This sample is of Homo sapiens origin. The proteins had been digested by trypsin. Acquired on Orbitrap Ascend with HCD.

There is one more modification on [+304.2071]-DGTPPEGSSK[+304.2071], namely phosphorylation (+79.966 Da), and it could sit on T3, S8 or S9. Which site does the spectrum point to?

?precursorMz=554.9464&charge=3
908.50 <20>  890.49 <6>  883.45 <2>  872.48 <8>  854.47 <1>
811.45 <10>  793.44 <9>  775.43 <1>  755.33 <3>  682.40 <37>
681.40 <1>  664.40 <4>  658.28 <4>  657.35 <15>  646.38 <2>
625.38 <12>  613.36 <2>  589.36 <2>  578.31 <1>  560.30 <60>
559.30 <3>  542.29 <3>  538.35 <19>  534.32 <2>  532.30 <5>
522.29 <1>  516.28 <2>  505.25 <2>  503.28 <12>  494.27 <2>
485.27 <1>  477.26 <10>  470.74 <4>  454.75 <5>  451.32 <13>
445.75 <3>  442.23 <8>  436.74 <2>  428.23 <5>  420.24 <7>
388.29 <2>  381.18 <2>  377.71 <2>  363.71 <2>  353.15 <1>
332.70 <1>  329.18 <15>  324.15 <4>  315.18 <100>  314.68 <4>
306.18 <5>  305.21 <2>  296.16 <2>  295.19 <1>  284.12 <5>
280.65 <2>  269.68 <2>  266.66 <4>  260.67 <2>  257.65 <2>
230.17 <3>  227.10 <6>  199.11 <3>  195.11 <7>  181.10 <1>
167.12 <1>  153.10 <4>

So it is T3: [+304.2071]-DGT[+79.9663]PPEGSSK[+304.2071]. Placement on T3 fits y(7)++ at 503.28, y(4) at 682.40 and y(6) at 908.50; placement on S8 does not. y(2) at 538.35, y(4) at 682.40 and y(6) at 908.50 can be explained by T3 but not by S9.

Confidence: 99%
Ion assignments: int PP-CO = 167.12; int PP = 195.11; int PE-CO = 199.11; int PE = 227.10; y(2)-H2O++ = 260.67; y(2)++ = 269.68; int PEG = 284.12; cleaved tag = 305.21; int PPE = 324.15; y(4)-H2O++ = 332.70; int PPEG = 381.18; b(1) = 420.24; y(6)-H2O++ = 445.75; y(1) = 451.32; y(6)++ = 454.75; b(2) = 477.26; y(7)-H2O++ = 494.27; y(7)++ = 503.28; precursor-H3PO4+++ = 522.29; y(2) = 538.35; b(3)-H3PO4 = 560.30; y(3) = 625.38; b(4)-H3PO4 = 657.35; b(3) = 658.28; y(4)-H2O = 664.40; y(4) = 682.40; b(4) = 755.33; y(5)-H2O = 793.44; y(5) = 811.45; b(6)-H3PO4 = 883.45; y(6)-H2O = 890.49; y(6) = 908.50